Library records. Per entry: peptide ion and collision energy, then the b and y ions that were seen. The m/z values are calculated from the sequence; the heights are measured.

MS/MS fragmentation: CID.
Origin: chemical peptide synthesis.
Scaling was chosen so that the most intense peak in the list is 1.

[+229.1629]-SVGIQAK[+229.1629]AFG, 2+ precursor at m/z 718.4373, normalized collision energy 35
[
317.2022: 0.18 "b1",
416.2707: 0.15 "b2",
473.2921: 0.21 "b3",
560.3398: 0.01 "y9++",
571.8685: 0.66 "b7++",
586.3762: 0.26 "b4",
607.3871: 0.91 "b8++",
651.4027: 0.18 "y4",
680.9213: 1.00 "b9++",
714.4348: 0.02 "b5",
722.4398: 0.04 "y5",
785.4719: 0.09 "b6",
850.4984: 0.24 "y6",
963.5825: 0.09 "y7",
1020.6039: 0.36 "y8",
1119.6724: 0.18 "y9"
]

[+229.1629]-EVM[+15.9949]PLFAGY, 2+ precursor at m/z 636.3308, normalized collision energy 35
[
182.0812: 0.04 "y1",
239.1026: 0.11 "y2",
310.1397: 0.39 "y3",
457.2082: 0.33 "y4",
458.2812: 0.10 "b2",
570.2922: 0.01 "y5",
605.3166: 0.40 "b3",
667.3450: 0.27 "y6",
814.3804: 0.06 "y7",
815.4534: 0.56 "b5",
962.5219: 1.00 "b6",
1033.5590: 0.17 "b7",
1090.5804: 0.09 "b8"
]

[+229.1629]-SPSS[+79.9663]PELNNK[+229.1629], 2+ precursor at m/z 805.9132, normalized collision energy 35
[
317.2022: 0.12 "b1",
376.2757: 0.09 "y1",
414.2550: 0.02 "b2",
472.2741: 0.01 "y6++",
490.3187: 0.05 "y2",
501.2870: 0.03 "b3",
599.2894: 0.02 "y8++",
604.3616: 0.10 "y3",
647.8157: 0.05 "y9++",
668.2854: 0.01 "b4",
717.4457: 0.12 "y4",
765.3381: 0.04 "b5",
894.3807: 0.05 "b6",
943.5410: 1.00 "y6",
1007.4648: 0.04 "b7",
1110.5394: 0.02 "y7",
1121.5077: 0.02 "b8",
1197.5714: 0.04 "y8",
1235.5507: 0.03 "b9",
1294.6241: 0.09 "y9"
]

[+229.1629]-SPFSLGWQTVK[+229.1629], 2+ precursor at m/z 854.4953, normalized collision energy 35
[
317.2022: 0.38 "b1",
376.2757: 0.69 "y1",
474.2792: 0.02 "y6++",
475.3441: 0.26 "y2",
561.3234: 0.16 "b3",
576.3918: 0.49 "y3",
647.8715: 0.03 "y9++",
648.3555: 0.43 "b4",
696.3979: 0.16 "y10++",
704.4504: 0.39 "y4",
761.4395: 0.44 "b5",
818.4610: 0.37 "b6",
890.5297: 0.31 "y5",
947.5512: 1.00 "y6",
1004.5403: 0.28 "b7",
1060.6353: 0.30 "y7",
1132.5989: 0.29 "b8",
1147.6672: 0.29 "y8",
1233.6465: 0.18 "b9",
1294.7357: 0.06 "y9",
1332.7150: 0.25 "b10",
1391.7885: 0.81 "y10"
]

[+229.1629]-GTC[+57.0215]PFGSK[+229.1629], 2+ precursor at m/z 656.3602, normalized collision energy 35
[
287.1917: 0.09 "b1",
376.2757: 0.29 "y1",
382.7289: 0.01 "y5++",
388.2393: 0.11 "b2",
462.7442: 0.04 "y6++",
463.3078: 0.11 "y2",
513.2680: 0.03 "y7++",
520.3292: 0.51 "y3",
548.2700: 0.59 "b3",
645.3228: 0.04 "b4",
667.3976: 0.12 "y4",
764.4504: 1.00 "y5",
792.3912: 0.18 "b5",
849.4127: 0.12 "b6",
924.4811: 0.29 "y6",
936.4446: 0.19 "b7",
1025.5287: 0.11 "y7"
]

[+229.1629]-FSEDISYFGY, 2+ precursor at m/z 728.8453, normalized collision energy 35
[
239.1026: 0.06 "y2",
377.2386: 0.02 "b1",
386.1711: 0.39 "y3",
464.2707: 0.01 "b2",
549.2344: 0.12 "y4",
593.3132: 0.04 "b3",
636.2664: 0.25 "y5",
708.3402: 0.07 "b4",
749.3505: 0.01 "y6",
821.4243: 0.45 "b5",
864.3774: 0.02 "y7",
908.4563: 0.22 "b6",
1071.5197: 1.00 "b7",
1218.5880: 0.15 "b8",
1275.6095: 0.06 "b9"
]

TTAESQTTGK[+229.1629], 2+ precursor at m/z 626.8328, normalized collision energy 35
[
203.1026: 0.01 "b2",
274.1397: 0.02 "b3",
376.2757: 0.17 "y1",
382.2292: 0.01 "y5++",
403.1823: 0.14 "b4",
425.7452: 0.01 "y6++",
433.2972: 0.83 "y2",
490.2144: 0.10 "b5",
525.7851: 0.27 "y8++",
534.3448: 0.58 "y3",
576.3089: 0.02 "y9++",
618.2729: 1.00 "b6",
635.3926: 0.60 "y4",
719.3206: 0.18 "b7",
763.4511: 0.19 "y5",
820.3683: 0.18 "b8",
850.4832: 0.36 "y6",
877.3898: 0.07 "b9",
979.5258: 0.07 "y7",
1050.5629: 0.03 "y8"
]

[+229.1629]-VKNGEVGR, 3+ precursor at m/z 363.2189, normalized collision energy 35
[
116.5738: 0.02 "y2++",
166.1080: 0.04 "y3++",
175.1190: 0.57 "y1",
229.1704: 0.20 "b2++",
232.1404: 0.26 "y2",
259.1401: 0.04 "y5++",
286.1919: 0.61 "b3++",
314.7026: 0.26 "b4++",
316.1616: 0.59 "y6++",
329.2386: 0.29 "b1",
331.2088: 0.96 "y3",
379.2239: 0.57 "b5++",
380.2090: 0.27 "y7++",
428.7581: 0.16 "b6++",
457.3336: 1.00 "b2",
460.2514: 0.37 "y4",
517.2729: 0.29 "y5",
571.3765: 0.14 "b3",
631.3158: 0.10 "y6"
]

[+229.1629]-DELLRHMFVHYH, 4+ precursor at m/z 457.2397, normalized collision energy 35
[
156.0768: 0.23 "y1",
228.6031: 0.08 "y3++",
278.1373: 0.06 "y4++",
319.1401: 0.25 "y2",
324.1499: 0.01 "y7+++",
331.8608: 0.05 "b6+++",
345.1971: 0.73 "b1",
351.6715: 0.08 "y5++",
376.1836: 0.12 "y8+++",
413.8783: 0.06 "y9+++",
417.1918: 0.29 "y6++",
424.5638: 0.29 "b8+++",
428.7581: 0.16 "b5++",
474.2397: 0.22 "b2",
485.7213: 0.04 "y7++",
494.5872: 0.36 "y11+++",
497.2876: 0.76 "b6++",
503.2729: 0.51 "b10+++",
555.2674: 0.42 "y4",
557.6273: 0.30 "b11+++",
562.8078: 1.00 "b7++",
563.7718: 0.77 "y8++",
587.3238: 0.07 "b3",
620.3138: 0.11 "y9++",
636.3420: 0.77 "b8++",
676.8559: 0.01 "y10++",
685.8762: 0.61 "b9++",
700.4079: 0.02 "b4",
702.3358: 0.15 "y5",
741.3771: 0.02 "y11++",
754.4057: 0.17 "b10++",
833.3763: 0.01 "y6",
856.5090: 0.03 "b5"
]

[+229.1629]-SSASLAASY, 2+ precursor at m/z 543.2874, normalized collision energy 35
[
182.0812: 0.24 "y1",
269.1132: 0.62 "y2",
340.1503: 0.14 "y3",
411.1874: 0.10 "y4",
475.2714: 0.14 "b3",
524.2715: 0.10 "y5",
562.3034: 0.03 "b4",
611.3035: 0.07 "y6",
675.3875: 0.24 "b5",
746.4246: 0.45 "b6",
817.4617: 1.00 "b7",
904.4937: 0.31 "b8"
]

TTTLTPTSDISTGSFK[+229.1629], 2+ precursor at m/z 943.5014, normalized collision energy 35
[
376.2757: 0.22 "y1",
417.2344: 0.02 "b4",
518.2820: 0.07 "b5",
523.3442: 0.07 "y2",
585.8138: 0.02 "y9++",
610.3762: 0.07 "y3",
615.3348: 0.05 "b6",
667.3976: 0.17 "y4",
684.8641: 0.33 "y11++",
716.3825: 0.02 "b7",
735.3879: 0.23 "y12++",
768.4453: 0.16 "y5",
791.9299: 0.05 "y13++",
803.4146: 0.03 "b8",
842.4537: 0.21 "y14++",
855.4774: 0.36 "y6",
892.9776: 0.15 "y15++",
918.4415: 0.03 "b9",
968.5614: 0.10 "y7",
1031.5255: 0.07 "b10",
1083.5884: 0.09 "y8",
1118.5576: 0.02 "b11",
1170.6204: 0.08 "y9",
1219.6052: 0.02 "b12",
1271.6681: 0.05 "y10",
1363.6587: 0.01 "b14",
1368.7208: 1.00 "y11",
1469.7686: 0.11 "y12",
1510.7272: 0.08 "b15",
1582.8525: 0.01 "y13"
]

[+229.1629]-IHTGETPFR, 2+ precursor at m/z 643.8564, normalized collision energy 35
[
343.2543: 0.35 "b1",
353.6796: 0.02 "y6++",
384.2161: 0.06 "b5++",
404.2034: 0.03 "y7++",
419.2401: 0.10 "y3",
434.7399: 0.04 "b6++",
472.7329: 0.44 "y8++",
480.3132: 0.20 "b2",
483.2663: 0.06 "b7++",
520.2878: 0.78 "y4",
556.8005: 0.09 "b8++",
581.3608: 0.11 "b3",
638.3823: 0.06 "b4",
649.3304: 0.03 "y5",
706.3519: 0.16 "y6",
767.4249: 1.00 "b5",
807.3995: 0.31 "y7",
868.4726: 0.15 "b6",
944.4584: 0.71 "y8",
965.5254: 0.02 "b7",
1112.5938: 0.19 "b8"
]

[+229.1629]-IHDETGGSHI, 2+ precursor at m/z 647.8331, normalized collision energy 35
[
269.1608: 0.17 "y2",
343.2543: 0.10 "b1",
356.1928: 0.03 "y3",
413.2143: 0.05 "y4",
441.7296: 0.01 "b6++",
470.2358: 0.11 "y5",
476.7096: 0.01 "y9++",
480.3132: 0.09 "b2",
513.7563: 0.06 "b8++",
571.2834: 0.17 "y6",
582.2858: 1.00 "b9++",
595.3401: 0.67 "b3",
700.3260: 0.28 "y7",
724.3827: 0.19 "b4",
815.3530: 0.06 "y8",
825.4304: 0.10 "b5",
882.4518: 0.09 "b6",
939.4733: 0.19 "b7",
952.4119: 0.15 "y9",
1026.5054: 0.38 "b8"
]